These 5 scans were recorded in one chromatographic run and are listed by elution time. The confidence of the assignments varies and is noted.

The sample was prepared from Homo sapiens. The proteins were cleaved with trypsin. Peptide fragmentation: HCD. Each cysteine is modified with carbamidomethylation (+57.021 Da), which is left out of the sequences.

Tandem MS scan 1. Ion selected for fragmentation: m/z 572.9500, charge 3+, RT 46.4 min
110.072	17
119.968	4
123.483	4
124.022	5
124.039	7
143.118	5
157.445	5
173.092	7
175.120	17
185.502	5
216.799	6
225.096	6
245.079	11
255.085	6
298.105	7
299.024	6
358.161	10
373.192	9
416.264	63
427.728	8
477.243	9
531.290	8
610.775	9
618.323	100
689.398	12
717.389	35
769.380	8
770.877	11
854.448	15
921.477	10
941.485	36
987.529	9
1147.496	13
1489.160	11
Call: LGMM[+15.9949]VDLSHVSDAVAR (0.50); else LGM[+15.9949]MVDLSHVSDAVAR (0.40)
Peaks accounted for, assuming the first:
m/z 175.120: y1+
m/z 416.264: y4+
m/z 531.290: y5+
m/z 618.323: y6+
m/z 717.389: y7+
m/z 854.448: y8+
m/z 427.728: y8++
m/z 941.485: y9+
m/z 143.118: a2+
m/z 110.072: immonium H

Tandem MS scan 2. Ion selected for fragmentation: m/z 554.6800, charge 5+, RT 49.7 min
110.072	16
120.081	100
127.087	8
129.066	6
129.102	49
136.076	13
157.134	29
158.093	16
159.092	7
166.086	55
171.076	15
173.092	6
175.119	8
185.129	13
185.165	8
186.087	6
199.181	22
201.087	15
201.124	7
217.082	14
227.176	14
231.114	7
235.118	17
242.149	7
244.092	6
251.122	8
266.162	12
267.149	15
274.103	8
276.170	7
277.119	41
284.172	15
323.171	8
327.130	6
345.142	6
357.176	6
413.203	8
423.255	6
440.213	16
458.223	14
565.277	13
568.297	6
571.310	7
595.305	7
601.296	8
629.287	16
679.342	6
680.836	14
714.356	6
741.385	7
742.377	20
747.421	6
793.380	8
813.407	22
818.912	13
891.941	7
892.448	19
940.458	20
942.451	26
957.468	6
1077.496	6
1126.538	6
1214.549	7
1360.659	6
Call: TDGALLVN[+0.9840]AMFFKPHWDEKFHHK (0.80); else TDGALLVNAMFFKPHWDEKFHHK as its M+1 isotope (0.20)
Peaks accounted for, assuming the first:
m/z 284.172: y2+
m/z 568.297: y4+
m/z 940.458: y7+
m/z 1126.538: y8+
m/z 1360.659: y10+
m/z 680.836: y10++
m/z 891.941: y13++
m/z 957.468: y14++
m/z 217.082: b2+
m/z 274.103: b3+
m/z 345.142: b4+
m/z 458.223: b5+
m/z 571.310: b6+
m/z 129.102: y1-H2O+
m/z 266.162: y2-H2O+
m/z 267.149: y2-NH3+
m/z 327.130: b4-H2O+
m/z 440.213: b5-H2O+
m/z 813.407: b15-H2O++
m/z 242.149: internal GAL
m/z 244.092: internal DGA
m/z 357.176: internal DGAL
m/z 110.072: immonium H
m/z 120.081: immonium F
m/z 159.092: immonium W

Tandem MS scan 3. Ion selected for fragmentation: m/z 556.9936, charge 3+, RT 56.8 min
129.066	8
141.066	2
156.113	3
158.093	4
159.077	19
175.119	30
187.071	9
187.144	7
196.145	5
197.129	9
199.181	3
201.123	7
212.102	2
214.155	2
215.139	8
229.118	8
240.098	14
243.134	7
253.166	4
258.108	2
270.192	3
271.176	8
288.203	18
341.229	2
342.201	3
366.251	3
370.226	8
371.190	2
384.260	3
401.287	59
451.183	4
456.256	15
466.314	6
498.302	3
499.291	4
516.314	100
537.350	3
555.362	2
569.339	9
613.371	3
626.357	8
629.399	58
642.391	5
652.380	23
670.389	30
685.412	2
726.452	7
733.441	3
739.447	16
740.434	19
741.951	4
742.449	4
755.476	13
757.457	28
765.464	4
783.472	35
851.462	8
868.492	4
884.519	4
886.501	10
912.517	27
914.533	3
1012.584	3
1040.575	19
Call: DALRLTLEQIDLIR (0.99)
PTMs: none
Elemental formula: C73H129N21O23
Explained intensity: 90%
Bond coverage: 12 of 13
Peaks accounted for:
m/z 175.119: y1+
m/z 288.203: y2+
m/z 401.287: y3+
m/z 516.314: y4+
m/z 629.399: y5+
m/z 757.457: y6+
m/z 886.501: y7+
m/z 685.412: y11++
m/z 741.951: y12++
m/z 187.071: b2+
m/z 456.256: b4+
m/z 569.339: b5+
m/z 670.389: b6+
m/z 783.472: b7+
m/z 912.517: b8+
m/z 1040.575: b9+
m/z 158.093: y1-NH3+
m/z 270.192: y2-H2O+
m/z 271.176: y2-NH3+
m/z 384.260: y3-NH3+
m/z 498.302: y4-H2O+
m/z 499.291: y4-NH3+
m/z 739.447: y6-H2O+
m/z 740.434: y6-NH3+
m/z 370.226: y6-H2O++
m/z 868.492: y7-H2O+
m/z 733.441: y12-NH3++
m/z 652.380: b6-H2O+
m/z 765.464: b7-H2O+
m/z 159.077: a2+
m/z 642.391: a6+
m/z 755.476: a7+
m/z 884.519: a8+
m/z 1012.584: a9+
m/z 187.144: internal LT-CO
m/z 197.129: internal LT-H2O
m/z 201.123: internal ID-CO
m/z 215.139: internal LT
m/z 229.118: internal ID
m/z 240.098: internal EQ-H2O
m/z 243.134: internal LE
m/z 258.108: internal EQ
m/z 341.229: internal ALR
m/z 342.201: internal IDL
m/z 371.190: internal LEQ
m/z 742.449: y12++ 13C

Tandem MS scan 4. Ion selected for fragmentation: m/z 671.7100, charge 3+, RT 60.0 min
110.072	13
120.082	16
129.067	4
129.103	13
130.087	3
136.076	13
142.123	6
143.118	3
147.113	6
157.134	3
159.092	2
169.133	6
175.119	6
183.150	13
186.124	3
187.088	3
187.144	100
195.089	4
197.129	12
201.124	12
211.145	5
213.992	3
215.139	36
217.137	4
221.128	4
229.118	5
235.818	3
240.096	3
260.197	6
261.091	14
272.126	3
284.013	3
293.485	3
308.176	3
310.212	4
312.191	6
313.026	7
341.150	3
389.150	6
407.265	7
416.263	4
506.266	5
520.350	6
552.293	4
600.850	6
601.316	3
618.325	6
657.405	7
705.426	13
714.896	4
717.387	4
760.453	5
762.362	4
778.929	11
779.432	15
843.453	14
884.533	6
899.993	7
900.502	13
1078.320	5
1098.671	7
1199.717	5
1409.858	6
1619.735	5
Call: TLMEQ[+0.9840]PLTTLNIHLFIK (0.98)
PTMs: deamidation on Q5
Elemental formula: C93H153N21O26S
Explained intensity: 60%
Bond coverage: 10 of 16
Peaks accounted for:
m/z 147.113: y1+
m/z 260.197: y2+
m/z 407.265: y3+
m/z 520.350: y4+
m/z 657.405: y5+
m/z 884.533: y7+
m/z 1098.671: y9+
m/z 1199.717: y10+
m/z 1409.858: y12+
m/z 705.426: y12++
m/z 899.993: y15++
m/z 215.139: b2+
m/z 129.103: y1-H2O+
m/z 130.087: y1-NH3+
m/z 197.129: b2-H2O+
m/z 187.144: a2+
m/z 183.150: internal PL-CO
m/z 211.145: internal PL
m/z 261.091: internal ME
m/z 312.191: internal PLT
m/z 110.072: immonium H
m/z 120.082: immonium F
m/z 900.502: y15++ 13C

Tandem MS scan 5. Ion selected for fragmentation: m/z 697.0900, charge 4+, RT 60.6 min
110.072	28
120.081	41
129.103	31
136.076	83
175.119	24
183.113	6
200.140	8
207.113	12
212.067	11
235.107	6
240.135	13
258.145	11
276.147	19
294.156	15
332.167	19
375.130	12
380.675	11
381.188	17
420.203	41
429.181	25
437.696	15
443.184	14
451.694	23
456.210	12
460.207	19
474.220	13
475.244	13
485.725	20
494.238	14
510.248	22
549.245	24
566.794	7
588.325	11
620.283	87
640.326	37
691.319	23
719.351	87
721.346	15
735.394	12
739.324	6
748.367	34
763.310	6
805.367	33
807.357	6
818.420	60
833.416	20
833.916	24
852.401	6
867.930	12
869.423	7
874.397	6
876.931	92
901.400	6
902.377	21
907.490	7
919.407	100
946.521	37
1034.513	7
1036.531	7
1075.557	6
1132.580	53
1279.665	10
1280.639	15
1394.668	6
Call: GVHSFYNNISGLTDFGEKVVAEMNR as its M+1 isotope (0.90)
PTMs: none
Elemental formula: C122H186N34O39S
Explained intensity: 79%
Bond coverage: 19 of 24
Peaks accounted for:
m/z 175.119: y1+
m/z 420.203: y3+
m/z 549.245: y4+
m/z 620.283: y5+
m/z 719.351: y6+
m/z 818.420: y7+
m/z 946.521: y8+
m/z 1075.557: y9+
m/z 1132.580: y10+
m/z 566.794: y10++
m/z 640.326: y11++
m/z 1394.668: y12+
m/z 748.367: y13++
m/z 833.416: y15++
m/z 876.931: y16++
m/z 294.156: b3+
m/z 381.188: b4+
m/z 691.319: b6+
m/z 805.367: b7+
m/z 919.407: b8+
m/z 460.207: b8++
m/z 867.930: y16-H2O++
m/z 276.147: b3-H2O+
m/z 510.248: b5-H2O+
m/z 901.400: b8-H2O+
m/z 902.377: b8-NH3+
m/z 451.694: b8-NH3++
m/z 129.103: a2+
m/z 207.113: internal SF-CO
m/z 235.107: internal SF
m/z 240.135: internal EK-H2O
m/z 258.145: internal EK
m/z 110.072: immonium H
m/z 120.081: immonium F
m/z 136.076: immonium Y
m/z 833.916: y15++ 13C